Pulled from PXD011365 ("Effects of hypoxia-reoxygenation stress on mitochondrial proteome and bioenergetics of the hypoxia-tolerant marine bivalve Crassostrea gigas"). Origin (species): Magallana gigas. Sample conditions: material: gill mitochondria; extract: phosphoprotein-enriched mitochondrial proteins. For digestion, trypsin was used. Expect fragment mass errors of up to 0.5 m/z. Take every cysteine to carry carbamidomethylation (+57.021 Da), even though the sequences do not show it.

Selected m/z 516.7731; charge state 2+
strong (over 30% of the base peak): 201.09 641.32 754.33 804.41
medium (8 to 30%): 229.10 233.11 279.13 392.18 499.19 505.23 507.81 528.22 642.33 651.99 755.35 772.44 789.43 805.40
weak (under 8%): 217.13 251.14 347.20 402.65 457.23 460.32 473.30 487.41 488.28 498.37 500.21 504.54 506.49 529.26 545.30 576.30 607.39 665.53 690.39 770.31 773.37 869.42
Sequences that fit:
1. DLYIAFYK	0.99
PTMs: none; Formula: C52H73N9O13; Theoretical neutral mass: 1031.5328 Da; Error: -1.1 ppm; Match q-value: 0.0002; Protein match: Fermitin family-like protein 2 (CGI_10011808, K1QAR9); Residues: 422-429; Neutral mass: 1031.532 Da; Residues whose order the peaks leave open: D1-L2, F6-K8
Peak assignments: 201.09 is a2 | 229.10 is b2 | 392.18 is b3 | 402.65 is y6++ | 457.23 is y3 | 505.23 is b4 | 507.81 is prec-H2O++ | 528.22 is y4 | 529.26 is y4 13C | 576.30 is b5 | 641.32 is y5 | 642.33 is y5 13C | 804.41 is y6 | 805.40 is y6 13C | 869.42 is b7-NH3